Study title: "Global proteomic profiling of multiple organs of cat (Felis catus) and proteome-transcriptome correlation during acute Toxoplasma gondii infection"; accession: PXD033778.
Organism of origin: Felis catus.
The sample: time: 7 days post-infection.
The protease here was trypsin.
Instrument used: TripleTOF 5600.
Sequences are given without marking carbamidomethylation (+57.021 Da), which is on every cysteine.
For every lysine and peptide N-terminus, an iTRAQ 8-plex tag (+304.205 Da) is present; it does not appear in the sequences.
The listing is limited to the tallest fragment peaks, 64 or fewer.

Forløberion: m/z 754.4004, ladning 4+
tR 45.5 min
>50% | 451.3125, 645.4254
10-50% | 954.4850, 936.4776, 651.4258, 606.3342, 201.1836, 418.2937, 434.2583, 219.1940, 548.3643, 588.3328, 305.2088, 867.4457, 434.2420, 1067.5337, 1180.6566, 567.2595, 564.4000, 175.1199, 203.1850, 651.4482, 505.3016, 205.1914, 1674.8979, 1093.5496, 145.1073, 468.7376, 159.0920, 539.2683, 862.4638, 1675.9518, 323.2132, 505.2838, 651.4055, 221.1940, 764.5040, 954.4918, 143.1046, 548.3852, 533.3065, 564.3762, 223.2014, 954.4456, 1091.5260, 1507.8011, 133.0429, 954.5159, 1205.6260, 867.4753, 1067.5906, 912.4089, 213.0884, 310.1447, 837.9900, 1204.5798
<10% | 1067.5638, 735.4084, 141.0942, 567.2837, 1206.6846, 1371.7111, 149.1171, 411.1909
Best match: EATFNSLLCPPDTGVSEQLSLK
Estimated confidence: 99%
PTMs: only the fixed ones
Elemental formula: C118[13C]14H216N32[15N]2O43S
Theoretical neutral mass: 3013.5892 Da
Explained intensity: 39%
Bond coverage: 12 of 21
Measured neutral mass: 3013.572 Da
Order not fixed by the main ion series: F4-N5, P10-Q18
Ions assigned: y1 = 451.3125; y2 = 564.4000; y3 = 651.4258; y4 = 764.5040; y13 = 1674.8979; b1 = 434.2583; b2 = 505.2838; b3 = 606.3342; b5 = 867.4457; b6 = 954.4850; b7 = 1067.5638; b8 = 1180.6566; b3-H2O = 588.3328; b4-H2O = 735.4084; b6-H2O = 936.4776; imm(C(cam)) = 133.0429; tag ion = 305.2088